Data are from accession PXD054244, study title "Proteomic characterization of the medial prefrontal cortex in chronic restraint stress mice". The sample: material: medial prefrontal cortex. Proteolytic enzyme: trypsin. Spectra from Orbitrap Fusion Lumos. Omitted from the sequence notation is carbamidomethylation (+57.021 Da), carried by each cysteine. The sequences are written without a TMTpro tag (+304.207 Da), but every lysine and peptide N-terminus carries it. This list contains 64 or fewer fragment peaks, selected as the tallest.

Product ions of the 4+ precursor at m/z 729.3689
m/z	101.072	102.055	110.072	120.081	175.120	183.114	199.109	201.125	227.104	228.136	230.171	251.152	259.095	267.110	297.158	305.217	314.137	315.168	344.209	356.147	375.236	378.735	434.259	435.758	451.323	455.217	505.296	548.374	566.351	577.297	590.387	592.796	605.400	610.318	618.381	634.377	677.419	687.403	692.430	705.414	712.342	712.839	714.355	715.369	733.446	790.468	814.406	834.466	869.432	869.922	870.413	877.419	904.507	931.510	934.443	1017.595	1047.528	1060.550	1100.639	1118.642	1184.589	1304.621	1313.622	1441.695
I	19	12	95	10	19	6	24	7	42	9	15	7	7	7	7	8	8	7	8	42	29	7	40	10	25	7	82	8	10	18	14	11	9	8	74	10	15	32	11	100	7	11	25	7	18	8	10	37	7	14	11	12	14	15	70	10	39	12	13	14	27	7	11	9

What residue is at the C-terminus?
R, that is, arginine.

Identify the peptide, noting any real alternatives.
EALSPEEVQSVQEHLGYHSDSLR - confident, 99%

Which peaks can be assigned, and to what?
101.072 [Imm-Q]; 102.055 [Imm-E]; 110.072 [Imm-H]; 175.120 [y1]; 183.114 [int. LS-18]; 199.109 [int. PE-28]; 201.125 [int. LS]; 227.104 [int. PE]; 228.136 [int. VQ]; 251.152 [int. HL]; 259.095 [int. EE]; 267.110 [int. EH]; 297.158 [int. VQS-18]; 305.217 [intact tag]; 314.137 [int. SPE]; 315.168 [int. VQS]; 356.147 [int. PEE]; 375.236 [y3]; 434.259 [b1]; 455.217 [int. PEEV]; 505.296 [b2]; 577.297 [y5]; 590.387 [a3]; 592.796 [y10(2+)]; 618.381 [b3]; 677.419 [a4]; 687.403 [b4-18]; 705.414 [b4]; 712.342 [y12-18(2+)]; 712.839 [y12-17(2+)]; 714.355 [y6]; 814.406 [y14(2+)]; 869.432 [y15-18(2+)]; 869.922 [y15-17(2+)]; 877.419 [y7]; 931.510 [b6]; 934.443 [y8]; 1047.528 [y9]; 1060.550 [b7]; 1184.589 [y10]; 1313.622 [y11]; 1441.695 [y12]
Apparently also in the isolation window: IESVHFSDQFSGPK [z=3] - 451.323 [y1]; 548.374 [y2]; 605.400 [y3]; 634.377 [b3]; 692.430 [y4]; 733.446 [b4]